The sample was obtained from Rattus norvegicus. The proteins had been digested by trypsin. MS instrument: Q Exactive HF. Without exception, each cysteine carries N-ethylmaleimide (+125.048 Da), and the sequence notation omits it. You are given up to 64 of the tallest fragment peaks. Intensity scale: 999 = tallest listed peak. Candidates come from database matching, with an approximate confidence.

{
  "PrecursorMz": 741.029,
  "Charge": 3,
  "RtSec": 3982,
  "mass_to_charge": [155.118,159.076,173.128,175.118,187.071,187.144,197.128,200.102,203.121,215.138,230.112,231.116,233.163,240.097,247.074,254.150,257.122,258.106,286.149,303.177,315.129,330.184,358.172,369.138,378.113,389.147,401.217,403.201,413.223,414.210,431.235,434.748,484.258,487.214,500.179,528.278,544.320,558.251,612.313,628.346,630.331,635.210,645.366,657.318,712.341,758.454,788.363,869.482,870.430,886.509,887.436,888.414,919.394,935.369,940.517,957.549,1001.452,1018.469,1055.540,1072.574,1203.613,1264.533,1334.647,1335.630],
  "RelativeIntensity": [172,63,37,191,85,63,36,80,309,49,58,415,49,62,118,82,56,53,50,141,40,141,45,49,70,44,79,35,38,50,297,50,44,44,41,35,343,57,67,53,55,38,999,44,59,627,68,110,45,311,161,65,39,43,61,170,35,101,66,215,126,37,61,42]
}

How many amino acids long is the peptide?
19 residues.

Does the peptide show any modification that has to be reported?
No, none to report.

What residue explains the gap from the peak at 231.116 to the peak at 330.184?
Delta = 99.068; match: valine (V) (residue mass 99.068).

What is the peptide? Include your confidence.
VMVATQQEMMDAQLTLQQR [99%]

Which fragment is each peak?
175.118,y1
303.177,y2
431.235,y3
544.320,y4
645.366,y5
758.454,y6
886.509,y7
957.549,y8
1072.574,y9
1203.613,y10
1334.647,y11
231.116,b2
330.184,b3
401.217,b4
630.331,b6
1018.469,b9
1264.533,b11
286.149,y2-NH3
413.223,y3-H2O
414.210,y3-NH3
628.346,y5-NH3
869.482,y7-NH3
940.517,y8-NH3
1055.540,y9-NH3
528.278,y9-NH3++
484.258,b5-H2O
612.313,b6-H2O
203.121,a2
159.076,int. DA-CO
187.071,int. DA
187.144,int. LT-CO
197.128,int. LT-H2O
200.102,int. AQ
215.138,int. LT
230.112,int. TQ
240.097,int. QE-H2O
247.074,int. MD
257.122,int. QQ
258.106,int. QE
315.129,int. DAQ
358.172,int. TQQ
378.113,int. MMD
389.147,int. QEM
403.201,int. MVAT
487.214,int. TQQE

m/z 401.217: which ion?
m/z 401.217 is assigned as b4, that is, the first 4 residues (VMVA), charge 1+.

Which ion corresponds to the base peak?
m/z 645.366 corresponds to y5, i.e. the last 5 residues (TLQQR), charge 1+.